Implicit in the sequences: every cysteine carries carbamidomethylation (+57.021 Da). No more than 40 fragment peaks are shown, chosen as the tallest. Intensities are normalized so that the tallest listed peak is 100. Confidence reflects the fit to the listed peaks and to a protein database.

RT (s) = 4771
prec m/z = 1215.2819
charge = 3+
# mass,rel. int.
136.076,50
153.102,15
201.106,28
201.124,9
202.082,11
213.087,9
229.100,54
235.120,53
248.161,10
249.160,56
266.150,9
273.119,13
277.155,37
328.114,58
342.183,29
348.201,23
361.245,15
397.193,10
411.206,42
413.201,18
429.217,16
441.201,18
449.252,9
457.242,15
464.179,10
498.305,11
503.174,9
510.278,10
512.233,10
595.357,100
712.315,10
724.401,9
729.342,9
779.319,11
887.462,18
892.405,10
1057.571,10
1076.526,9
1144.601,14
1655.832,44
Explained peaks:
136.076: immonium Y
201.106: PM-28 internal
201.124: IS internal
202.082: SN internal
213.087: PD internal
229.100: PM internal
235.120: PH internal
248.161: y2
249.160: a2
273.119: SNA internal
277.155: b2
328.114: PDD internal
342.183: PML internal
348.201: PHI internal
361.245: y3
429.217: PMLS internal
441.201: PDDI internal
449.252: PHIT internal
464.179: YAND internal
498.305: y4
512.233: PDDIA internal
595.357: y5
724.401: y6
779.319: b7
887.462: y7
892.405: b8
1057.571: y9
1076.526: b10
1144.601: y10
1655.832: y15
Assignment: IYANDSDLLAISNAPMLSVPDDIASGIYEPHITK
Match confidence: 90%
Modifications: none | Formula: C162H255N39O54S | Calculated monoisotopic mass: 3642.8127 Da | Mass error: +3.1 ppm | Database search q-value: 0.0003 | Protein: Chemotaxis protein CheW (cheW-1, F7IUZ1) | Position in protein: 317-350 | Taxon: Treponema denticola | Neutral mass: 3642.824 Da

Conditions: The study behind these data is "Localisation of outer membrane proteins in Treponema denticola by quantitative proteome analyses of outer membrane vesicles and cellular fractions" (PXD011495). Species of origin: Treponema denticola ATCC 35405. The sample: strain: ATCC 35405. The proteins underwent trypsin digestion. Recorded with HCD fragmentation (instrument: Q Exactive).